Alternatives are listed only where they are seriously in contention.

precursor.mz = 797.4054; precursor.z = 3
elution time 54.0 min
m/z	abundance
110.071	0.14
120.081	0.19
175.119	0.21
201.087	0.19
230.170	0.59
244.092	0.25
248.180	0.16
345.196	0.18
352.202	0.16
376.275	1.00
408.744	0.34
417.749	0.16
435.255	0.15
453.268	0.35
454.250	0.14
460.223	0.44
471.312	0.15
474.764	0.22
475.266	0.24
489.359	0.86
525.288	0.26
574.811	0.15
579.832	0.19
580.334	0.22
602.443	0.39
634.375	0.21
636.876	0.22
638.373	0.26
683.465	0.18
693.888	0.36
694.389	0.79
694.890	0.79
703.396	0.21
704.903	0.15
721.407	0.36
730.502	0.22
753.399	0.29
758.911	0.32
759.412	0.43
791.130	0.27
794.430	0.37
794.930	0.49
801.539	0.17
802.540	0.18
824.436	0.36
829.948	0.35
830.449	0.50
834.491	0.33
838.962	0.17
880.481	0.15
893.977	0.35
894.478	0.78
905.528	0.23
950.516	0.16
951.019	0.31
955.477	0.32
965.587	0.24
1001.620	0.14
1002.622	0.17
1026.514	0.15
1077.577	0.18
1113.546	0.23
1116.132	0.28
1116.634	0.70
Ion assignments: 175.12 [y1 +R], 454.25 [y4 +AAH], 525.29 [y5 +A], 638.37 [y6 +I], 753.40 [y7 +D], 824.44 [y8 +A], 955.48 [y9 +M], 1026.51 [y10 +A], 1113.55 [y11 +S], 471.31 [b3 +[+229.1629]-GLA], 634.38 [b4 +Y], 721.41 [b5 +S], 834.49 [b6 +L], 905.53 [b7 +A], 1077.58 [b9 +GD], 703.40 [b5-H2O], 244.09 [int AGD], 110.07 [imm(H)], 230.17 [intact tag]
Interpretation: [+229.1629]-GLAYSLAGDAESAMADIAAAHR (confidence 99%)
Modified residues: a TMT 6/10/11-plex tag on the N-terminus; Formula: C99[13C]4H165N28[15N]O34S; Explained intensity: 25%; Backbone bonds with an ion: 15 of 21; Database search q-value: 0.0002; Protein's organism: Oceanidesulfovibrio marinus; Stretches of unproven order: G1-A3, G8-D9, A10-E11, A19-H21
Likely co-fragmented peptide: [+229.1629]-DDMK[+229.1629]PILDEAAQIIK[+229.1629], charge 3, m/z 796.47; its peaks: 376.28 [y1], 460.22 [b2], 489.36 [y2], 602.44 [y3], 730.50 [y4], 801.54 [y5], 1001.62 [y7]

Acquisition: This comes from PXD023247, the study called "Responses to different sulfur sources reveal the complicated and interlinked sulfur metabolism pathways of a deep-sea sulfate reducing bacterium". The sample comes from Oceanidesulfovibrio marinus. Sample conditions: run type: fraction series; strain: CS1; material: cells. Protease used: trypsin. How were the spectra acquired? On Q Exactive Plus, using HCD.